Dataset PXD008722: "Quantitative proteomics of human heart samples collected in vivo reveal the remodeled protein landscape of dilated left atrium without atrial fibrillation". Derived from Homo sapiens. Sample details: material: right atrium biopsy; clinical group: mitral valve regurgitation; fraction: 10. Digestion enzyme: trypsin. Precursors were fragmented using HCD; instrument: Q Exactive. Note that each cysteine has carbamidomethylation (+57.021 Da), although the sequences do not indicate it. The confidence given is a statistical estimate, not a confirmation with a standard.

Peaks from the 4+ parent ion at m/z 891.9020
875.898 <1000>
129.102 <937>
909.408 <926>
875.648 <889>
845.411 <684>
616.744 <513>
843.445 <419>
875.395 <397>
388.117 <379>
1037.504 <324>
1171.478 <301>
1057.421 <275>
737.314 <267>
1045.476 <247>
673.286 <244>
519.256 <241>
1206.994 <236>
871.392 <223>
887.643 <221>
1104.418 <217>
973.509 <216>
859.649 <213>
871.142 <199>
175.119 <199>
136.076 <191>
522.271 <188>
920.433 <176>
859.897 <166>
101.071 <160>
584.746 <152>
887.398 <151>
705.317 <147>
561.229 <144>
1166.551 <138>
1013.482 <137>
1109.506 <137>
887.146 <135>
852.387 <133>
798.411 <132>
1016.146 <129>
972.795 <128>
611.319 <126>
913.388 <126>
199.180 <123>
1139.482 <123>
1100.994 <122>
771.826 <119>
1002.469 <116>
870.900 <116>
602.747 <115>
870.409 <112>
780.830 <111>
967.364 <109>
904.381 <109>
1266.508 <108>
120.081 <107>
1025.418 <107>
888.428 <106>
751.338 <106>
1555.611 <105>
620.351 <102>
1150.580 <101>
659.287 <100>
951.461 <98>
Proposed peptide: QEMMEYRHQ[+0.9840]IQSYTCEIDALKGTNDSLM[+15.9949]R (confidence 20%); or Q[+0.9840]EMMEYRHQIQSYTCEIDALKGTNDSLM[+15.9949]R (confidence 10%); or QEMMEYRHQIQ[+0.9840]SYTCEIDALKGTNDSLM[+15.9949]R (confidence 10%)
The peaks do not settle the modification site.
Peak identities (top candidate): a1 (101.071), immonium Y (136.076), y1 (175.119), y9(2+) (519.256), y4 (522.271), y11(2+) (611.319), y6 (751.338), y8-CH4SO (845.411), y7 (852.387), precursor-CH4SO(4+) (875.898), precursor-H2O(4+) (887.398), precursor-NH3(4+) (887.643), y16-CH4SO(2+) (888.428), y8 (909.408), y16(2+) (920.433), y24(3+) (972.795), y9-CH4SO (973.509), y18-CH4SO(2+) (1013.482), y9 (1037.504), y18(2+) (1045.476), y19-NH3(2+) (1100.994), y19(2+) (1109.506), y10 (1150.580)